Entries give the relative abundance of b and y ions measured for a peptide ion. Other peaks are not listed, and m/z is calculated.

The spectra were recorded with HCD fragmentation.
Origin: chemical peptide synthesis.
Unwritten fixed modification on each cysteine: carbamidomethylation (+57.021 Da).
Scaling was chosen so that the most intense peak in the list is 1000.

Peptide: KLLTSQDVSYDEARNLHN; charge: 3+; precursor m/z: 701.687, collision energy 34
peak 133.061 I=320 [y1]
peak 242.186 I=640 [b2]
peak 270.120 I=680 [y2]
peak 355.270 I=1000 [b3]
peak 362.696 I=160 [y6 2+]
peak 427.217 I=160 [y7 2+]
peak 497.247 I=120 [y4]
peak 609.779 I=120 [y10 2+]
peak 653.348 I=120 [y5]
peak 659.313 I=160 [y11 2+]
peak 716.826 I=200 [y12 2+]
peak 724.385 I=320 [y6]
peak 786.436 I=360 [b7]
peak 824.372 I=360 [y14 2+]
peak 853.427 I=360 [y7]
peak 860.929 I=320 [b15 2+]
peak 874.895 I=360 [y15 2+]
peak 885.504 I=160 [b8]
peak 917.471 I=440 [b16 2+]
peak 931.437 I=360 [y16 2+]
peak 968.454 I=520 [y8]
peak 1131.518 I=360 [y9]
peak 1218.550 I=720 [y10]

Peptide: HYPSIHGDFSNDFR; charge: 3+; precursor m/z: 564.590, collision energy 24
peak 175.119 I=26 [y1]
peak 301.130 I=619 [b2]
peak 322.187 I=710 [y2]
peak 368.182 I=237 [b6 2+]
peak 396.693 I=79 [b7 2+]
peak 454.206 I=132 [b8 2+]
peak 485.214 I=13 [b4]
peak 527.741 I=66 [b9 2+]
peak 547.736 I=197 [y9 2+]
peak 551.257 I=26 [y4]
peak 571.257 I=26 [b10 2+]
peak 598.298 I=158 [b5]
peak 604.278 I=26 [y10 2+]
peak 638.289 I=66 [y5]
peak 647.794 I=26 [y11 2+]
peak 685.792 I=605 [b12 2+]
peak 696.321 I=1000 [y12 2+]
peak 735.357 I=13 [b6]
peak 777.852 I=250 [y13 2+]
peak 785.358 I=92 [y6]
peak 900.385 I=53 [y7]
peak 957.406 I=250 [y8]
peak 1094.465 I=26 [y9]

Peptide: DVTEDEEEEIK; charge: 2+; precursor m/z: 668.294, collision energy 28
peak 147.113 I=146 [y1]
peak 215.103 I=727 [b2]
peak 260.197 I=146 [y2]
peak 316.150 I=236 [b3]
peak 389.239 I=91 [y3]
peak 445.193 I=18 [b4]
peak 518.282 I=109 [y4]
peak 561.246 I=364 [y9 2+]
peak 647.325 I=127 [y5]
peak 776.367 I=182 [y6]
peak 891.394 I=800 [y7]
peak 1020.437 I=418 [y8]
peak 1121.484 I=1000 [y9]

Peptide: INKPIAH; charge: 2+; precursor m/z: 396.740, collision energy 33
peak 156.077 I=1000 [y1]
peak 219.129 I=10 [y4 2+]
peak 227.114 I=490 [y2]
peak 228.134 I=60 [b2]
peak 283.176 I=30 [y5 2+]
peak 340.198 I=160 [y3]
peak 437.251 I=670 [y4]
peak 453.282 I=30 [b4]
peak 565.346 I=140 [y5]
peak 679.389 I=150 [y6]

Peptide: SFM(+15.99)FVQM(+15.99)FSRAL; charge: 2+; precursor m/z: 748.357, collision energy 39
peak 132.102 I=53 [y1]
peak 203.139 I=35 [y2]
peak 235.108 I=631 [b2]
peak 359.240 I=333 [y3]
peak 382.143 I=1000 [b3]
peak 446.272 I=438 [y4]
peak 529.212 I=123 [b4]
peak 593.341 I=579 [y5]
peak 740.376 I=228 [y6]
peak 868.435 I=509 [y7]
peak 967.503 I=246 [y8]
peak 1114.571 I=140 [y9]

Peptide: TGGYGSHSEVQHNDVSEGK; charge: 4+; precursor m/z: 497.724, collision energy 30
peak 147.113 I=110 [y1]
peak 159.076 I=390 [b2]
peak 204.134 I=450 [y2]
peak 216.098 I=80 [b3]
peak 333.177 I=60 [y3]
peak 420.209 I=160 [y4]
peak 443.207 I=200 [y8 2+]
peak 489.227 I=140 [y13 3+]
peak 518.238 I=40 [y14 3+]
peak 519.277 I=130 [y5]
peak 537.245 I=320 [y15 3+]
peak 556.770 I=80 [y10 2+]
peak 591.599 I=290 [y16 3+]
peak 610.607 I=500 [y17 3+]
peak 621.291 I=40 [y11 2+]
peak 629.614 I=1000 [y18 3+]
peak 634.304 I=170 [y6]
peak 664.807 I=190 [y12 2+]
peak 733.337 I=140 [y13 2+]
peak 735.306 I=40 [b14 2+]
peak 748.347 I=290 [y7]
peak 776.853 I=70 [y14 2+]
peak 805.364 I=260 [y15 2+]
peak 885.406 I=170 [y8]
peak 1013.465 I=20 [y9]

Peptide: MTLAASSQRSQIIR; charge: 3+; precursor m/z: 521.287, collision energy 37
peak 175.119 I=480 [y1]
peak 233.095 I=200 [b2]
peak 288.203 I=50 [y2]
peak 346.180 I=20 [b3]
peak 386.743 I=10 [y6 2+]
peak 401.287 I=40 [y3]
peak 417.217 I=20 [b4]
peak 450.772 I=20 [y7 2+]
peak 494.288 I=60 [y8 2+]
peak 529.346 I=20 [y4]
peak 537.804 I=210 [y9 2+]
peak 573.323 I=540 [y10 2+]
peak 608.841 I=1000 [y11 2+]
peak 616.378 I=140 [y5]
peak 665.383 I=900 [y12 2+]
peak 715.907 I=560 [y13 2+]
peak 946.477 I=20 [b9]

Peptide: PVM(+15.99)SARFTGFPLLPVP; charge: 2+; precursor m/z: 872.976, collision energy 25
peak 116.071 I=110 [y1]
peak 197.128 I=780 [b2]
peak 215.139 I=20 [y2]
peak 312.192 I=880 [y3]
peak 344.164 I=30 [b3]
peak 425.276 I=110 [y4]
peak 555.774 I=120 [b10 2+]
peak 604.300 I=250 [b11 2+]
peak 635.413 I=160 [y6]
peak 658.334 I=10 [b6]
peak 660.842 I=870 [b12 2+]
peak 717.384 I=1000 [b13 2+]
peak 765.911 I=420 [b14 2+]
peak 805.403 I=10 [b7]
peak 815.445 I=300 [b15 2+]
peak 906.450 I=30 [b8]
peak 963.472 I=20 [b9]
peak 1110.540 I=280 [b10]
peak 1320.677 I=120 [b12]
peak 1433.761 I=740 [b13]

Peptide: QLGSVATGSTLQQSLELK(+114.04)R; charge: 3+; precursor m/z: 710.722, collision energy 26
peak 175.119 I=260 [y1]
peak 242.150 I=340 [b2]
peak 299.171 I=60 [b3]
peak 386.203 I=30 [b4]
peak 417.257 I=190 [y2]
peak 430.253 I=50 [y6 2+]
peak 485.272 I=150 [b5]
peak 494.283 I=100 [y7 2+]
peak 530.341 I=330 [y3]
peak 556.309 I=60 [b6]
peak 558.312 I=120 [y8 2+]
peak 614.854 I=70 [y9 2+]
peak 657.357 I=50 [b7]
peak 659.383 I=510 [y4]
peak 665.378 I=50 [y10 2+]
peak 708.894 I=70 [y11 2+]
peak 714.378 I=30 [b8]
peak 737.405 I=350 [y12 2+]
peak 772.468 I=400 [y5]
peak 801.410 I=40 [b9]
peak 823.447 I=1000 [y14 2+]
peak 859.500 I=800 [y6]
peak 872.981 I=250 [y15 2+]
peak 902.458 I=70 [b10]
peak 916.497 I=90 [y16 2+]
peak 945.008 I=570 [y17 2+]
peak 987.558 I=670 [y7]
peak 1001.550 I=90 [y18 2+]
peak 1015.542 I=40 [b11]
peak 1115.617 I=460 [y8]
peak 1143.600 I=60 [b12]
peak 1228.701 I=90 [y9]
peak 1329.749 I=40 [y10]
peak 1473.802 I=60 [y12]